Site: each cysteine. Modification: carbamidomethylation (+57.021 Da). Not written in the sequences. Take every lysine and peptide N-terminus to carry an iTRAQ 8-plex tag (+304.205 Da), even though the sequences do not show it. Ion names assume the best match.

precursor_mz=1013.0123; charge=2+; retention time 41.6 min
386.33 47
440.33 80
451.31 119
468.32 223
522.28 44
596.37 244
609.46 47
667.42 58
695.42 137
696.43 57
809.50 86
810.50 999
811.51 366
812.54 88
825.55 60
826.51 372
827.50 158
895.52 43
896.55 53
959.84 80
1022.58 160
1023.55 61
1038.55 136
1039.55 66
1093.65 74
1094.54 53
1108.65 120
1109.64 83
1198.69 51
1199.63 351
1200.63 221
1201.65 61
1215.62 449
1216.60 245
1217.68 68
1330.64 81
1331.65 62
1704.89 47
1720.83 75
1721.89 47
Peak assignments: a1 at 440.33 | y1 at 451.31 | b1 at 468.32 | y2 at 522.28 | b2 at 596.37 | y3 at 609.46 | a3 at 667.42 | b3 at 695.42 | b3 iso1 at 696.43 | b4 at 810.50 | b4 iso1 at 811.51 | a5 at 895.52 | b6 at 1038.55 | b6 iso1 at 1039.55 | y8-NH3 at 1198.69 | y8 at 1215.62 | y8 iso1 at 1216.60 | y9 at 1330.64 | y9 iso1 at 1331.65
What it could be:
1. YQVDP[Oxidation]DACFSAK (70%)

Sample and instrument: The sample was taken from Rattus rattus. The protease here was trypsin. Fragmentation was carried out by CID, with LTQ Orbitrap Velos as the instrument. Fragment masses are of low resolution, good to about 0.5 m/z.